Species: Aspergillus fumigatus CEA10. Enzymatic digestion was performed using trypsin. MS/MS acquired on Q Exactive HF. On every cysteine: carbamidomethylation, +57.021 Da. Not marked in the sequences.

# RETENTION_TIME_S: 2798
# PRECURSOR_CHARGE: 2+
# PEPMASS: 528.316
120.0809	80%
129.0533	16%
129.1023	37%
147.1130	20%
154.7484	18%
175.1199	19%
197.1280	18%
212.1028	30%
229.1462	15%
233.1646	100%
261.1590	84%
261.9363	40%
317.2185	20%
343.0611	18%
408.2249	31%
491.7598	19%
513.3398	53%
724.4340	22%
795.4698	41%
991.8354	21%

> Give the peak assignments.
y1 +K 147.1130; y3 +VA 317.2185; y5 +PV 513.3398; y7 +PN 724.4340; y8 +A 795.4698; b2 +IF 261.1590; y1-H2O 129.1023; a2 233.1646; PV internal 197.1280; PN internal 212.1028; PNPV internal 408.2249; imm. F 120.0809

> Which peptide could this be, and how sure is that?
IFAPNPVVAK
Probability correct: 99%

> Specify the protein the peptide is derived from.
60S ribosomal protein L20 (RPL20A, A0A229WC99), residues 29 to 38.

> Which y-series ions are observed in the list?
y1, y3, y5, y7 and y8.

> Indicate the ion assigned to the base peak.
m/z 233.1646 = a2; the first 2 residues (IF), charge 1+, minus CO.